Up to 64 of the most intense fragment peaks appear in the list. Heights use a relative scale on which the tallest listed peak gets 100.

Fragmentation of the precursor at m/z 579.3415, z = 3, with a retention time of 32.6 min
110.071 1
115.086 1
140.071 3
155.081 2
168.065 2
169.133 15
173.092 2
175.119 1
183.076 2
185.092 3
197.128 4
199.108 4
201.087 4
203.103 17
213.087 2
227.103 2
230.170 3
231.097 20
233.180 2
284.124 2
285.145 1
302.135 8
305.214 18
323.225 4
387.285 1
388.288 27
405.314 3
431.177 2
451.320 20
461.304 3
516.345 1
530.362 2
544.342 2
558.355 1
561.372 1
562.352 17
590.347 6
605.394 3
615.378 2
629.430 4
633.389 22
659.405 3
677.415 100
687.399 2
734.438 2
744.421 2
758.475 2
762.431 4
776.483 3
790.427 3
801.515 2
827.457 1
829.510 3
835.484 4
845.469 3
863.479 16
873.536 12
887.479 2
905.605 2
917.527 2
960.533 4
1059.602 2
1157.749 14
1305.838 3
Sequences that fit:
1) TEAEK(tmtpro)PVPEK(tmtpro)	0.99
Modified residues: a TMTpro tag on K5 and a TMTpro tag on K10 | Precursor error: +0.8 ppm | Share of listed intensity explained: 75% | Bond coverage: 7 of 9 | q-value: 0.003 | Residues whose order the peaks leave open: T1-E2, P8-E9
Assigned peaks:
110.071 1 ?
115.086 1 ?
140.071 3 ?
155.081 2 ?
168.065 2 ?
169.133 15 internal PV-CO
173.092 2 internal EA-CO
175.119 1 ?
183.076 2 internal EA-H2O
185.092 3 ?
197.128 4 internal PV
199.108 4 internal PE-CO
201.087 4 internal EA
203.103 17 a2
213.087 2 b2-H2O
227.103 2 internal PE
230.170 3 ?
231.097 20 b2
233.180 2 ?
284.124 2 b3-H2O
285.145 1 ?
302.135 8 b3
305.214 18 cleaved tag
323.225 4 ?
387.285 1 ?
388.288 27 ?
405.314 3 ?
431.177 2 b4
451.320 20 y1
461.304 3 ?
516.345 1 ?
530.362 2 internal K(tmtpro)P
544.342 2 ?
558.355 1 ?
561.372 1 ?
562.352 17 y2-H2O
590.347 6 ?
605.394 3 ?
615.378 2 internal AEK(tmtpro)-H2O
629.430 4 internal K(tmtpro)PV
633.389 22 internal AEK(tmtpro)
659.405 3 y3-H2O
677.415 100 y3
687.399 2 ?
734.438 2 ?
744.421 2 ?
758.475 2 y4-H2O
762.431 4 internal EAEK(tmtpro)
776.483 3 y4
790.427 3 ?
801.515 2 ?
827.457 1 ?
829.510 3 ?
835.484 4 a5
845.469 3 b5-H2O
863.479 16 b5
873.536 12 y5
887.479 2 ?
905.605 2 ?
917.527 2 ?
960.533 4 b6
1059.602 2 b7
1157.749 14 ?
1305.838 3 y6

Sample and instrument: The analysed material came from Rattus norvegicus. Recorded for this sample: material: hippocampus; time: aged (70 weeks old at start); tmt mix: ethanol gavage and water gavage rats; fraction: 15. Peptides were generated by digestion with trypsin. What were the spectra measured on? Q Exactive HF.